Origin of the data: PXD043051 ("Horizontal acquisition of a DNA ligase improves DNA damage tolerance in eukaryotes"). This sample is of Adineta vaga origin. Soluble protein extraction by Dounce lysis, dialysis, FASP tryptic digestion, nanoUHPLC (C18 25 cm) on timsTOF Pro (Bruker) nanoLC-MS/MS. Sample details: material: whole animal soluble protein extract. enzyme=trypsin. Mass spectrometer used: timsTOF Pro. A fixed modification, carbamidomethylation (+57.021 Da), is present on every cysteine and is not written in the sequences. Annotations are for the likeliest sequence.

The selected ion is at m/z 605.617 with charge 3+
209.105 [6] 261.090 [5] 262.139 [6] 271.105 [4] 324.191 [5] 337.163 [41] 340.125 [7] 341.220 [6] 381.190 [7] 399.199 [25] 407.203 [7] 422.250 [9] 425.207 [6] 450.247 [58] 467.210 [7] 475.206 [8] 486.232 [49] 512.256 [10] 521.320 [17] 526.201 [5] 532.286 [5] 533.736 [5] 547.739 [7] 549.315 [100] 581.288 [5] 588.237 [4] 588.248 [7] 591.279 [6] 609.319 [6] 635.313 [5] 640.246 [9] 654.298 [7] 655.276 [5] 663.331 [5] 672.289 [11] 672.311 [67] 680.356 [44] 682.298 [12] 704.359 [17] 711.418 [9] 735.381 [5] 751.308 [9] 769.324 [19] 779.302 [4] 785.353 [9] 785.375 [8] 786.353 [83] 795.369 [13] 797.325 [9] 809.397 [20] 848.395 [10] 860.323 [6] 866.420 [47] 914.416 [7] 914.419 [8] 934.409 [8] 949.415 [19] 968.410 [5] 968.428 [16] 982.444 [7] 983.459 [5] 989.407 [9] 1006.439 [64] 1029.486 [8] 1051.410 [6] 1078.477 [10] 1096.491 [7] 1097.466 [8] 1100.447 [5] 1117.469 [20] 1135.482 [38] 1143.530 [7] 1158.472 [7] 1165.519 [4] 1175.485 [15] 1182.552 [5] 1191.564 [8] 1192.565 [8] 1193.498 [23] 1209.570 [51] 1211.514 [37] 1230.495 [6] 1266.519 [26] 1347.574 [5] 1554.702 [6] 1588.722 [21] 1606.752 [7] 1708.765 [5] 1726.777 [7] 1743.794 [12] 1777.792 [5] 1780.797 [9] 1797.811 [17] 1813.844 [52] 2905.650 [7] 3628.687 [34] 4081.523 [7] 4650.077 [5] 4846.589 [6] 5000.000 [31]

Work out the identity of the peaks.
{"y2 +DK": 262.139, "y3 +H": 399.199, "y4 +S": 486.232, "y5 +W": 672.311, "y6 +N": 786.353, "y7 +Y": 949.415, "y8 +G": 1006.439, "y9 +E": 1135.482, "y10 +M": 1266.519, "y14": 1743.794, "b2 +AH": 209.105, "b3 +Q": 337.163, "b4 +L": 450.247, "b5 +V": 549.315, "b6 +M": 680.356, "b7 +E": 809.397, "b8 +G": 866.420, "b9 +Y": 1029.486, "b10 +N": 1143.530, "y3-18": 381.190, "y5-18": 654.298, "y6-17": 769.324, "y8-17": 989.407, "y9-18": 1117.469, "y11-18": 1347.574, "y13-18": 1588.722, "y14-17": 1726.777, "b5-17": 532.286, "b6-17": 663.331, "a4": 422.250, "a5": 521.320, "ME internal": 261.090, "SHD internal": 340.125, "QLV internal": 341.220}

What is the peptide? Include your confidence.
AHQLVMEGYNWSHDK
Confidence in the match: 99%

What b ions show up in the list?
b2, b3, b4, b5, b6, b7, b8, b9 and b10.

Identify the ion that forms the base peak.
At m/z 549.315 the ion is b5, which denotes the first 5 residues (AHQLV), charge 1+.